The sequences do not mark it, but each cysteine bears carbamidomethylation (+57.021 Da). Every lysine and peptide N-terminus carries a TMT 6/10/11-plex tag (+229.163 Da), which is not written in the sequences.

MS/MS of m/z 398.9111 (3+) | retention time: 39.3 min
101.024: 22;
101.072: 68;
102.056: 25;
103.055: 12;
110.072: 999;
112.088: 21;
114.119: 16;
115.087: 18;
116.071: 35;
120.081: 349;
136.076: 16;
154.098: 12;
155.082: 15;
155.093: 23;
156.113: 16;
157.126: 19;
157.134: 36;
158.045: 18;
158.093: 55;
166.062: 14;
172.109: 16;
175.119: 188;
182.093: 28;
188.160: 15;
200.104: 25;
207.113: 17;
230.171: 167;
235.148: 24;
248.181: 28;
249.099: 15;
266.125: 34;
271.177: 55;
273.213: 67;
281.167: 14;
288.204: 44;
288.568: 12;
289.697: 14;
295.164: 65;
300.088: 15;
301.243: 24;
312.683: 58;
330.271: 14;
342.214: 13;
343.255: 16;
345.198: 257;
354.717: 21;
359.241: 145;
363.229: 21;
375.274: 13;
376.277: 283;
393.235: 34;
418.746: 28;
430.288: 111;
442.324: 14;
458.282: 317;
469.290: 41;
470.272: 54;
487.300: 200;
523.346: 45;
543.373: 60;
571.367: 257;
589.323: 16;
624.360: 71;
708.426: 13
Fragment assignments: y1 = 175.119, y2 = 288.204, y3 = 359.241, y4 = 487.300, y5 = 624.360, y5(2+) = 312.683, b1 = 345.198, b2 = 458.282, b3 = 571.367, b4 = 708.426, b4(2+) = 354.717, b5(2+) = 418.746, y1-NH3 = 158.093, y2-NH3 = 271.177, y3-NH3 = 342.214, y4-H2O = 469.290, y4-NH3 = 470.272, a2 = 430.288, a3 = 543.373, precursor-NH3(3+) = 393.235, QA-CO internal = 172.109, QA internal = 200.104, HQ internal = 266.125, Q immonium = 101.072, H immonium = 110.072, R-NH3 immonium = 112.088, intact tag = 230.171
Top hit: DLLHQAIR (confidence 99%)
Mods: only the fixed ones
Formula: C50[13C]4H92N15[15N]O14
Error: +2.6 ppm
Backbone bonds with an ion: 7 of 7
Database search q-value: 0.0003
From protein: Tumor necrosis factor alpha-induced protein 8-like protein 1 (TNFAIP8L1, A0A669D077)
Position in protein: 135-142
Protein's organism: Oreochromis niloticus
Neutral mass: 1193.711 Da
Residues whose order the peaks leave open: none

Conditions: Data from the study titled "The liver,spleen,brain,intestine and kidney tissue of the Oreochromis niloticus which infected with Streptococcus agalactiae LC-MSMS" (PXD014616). Derived from Oreochromis niloticus niloticus. Sample conditions: fraction: 5. The protease here was trypsin. Data were collected with HCD fragmentation on Q Exactive.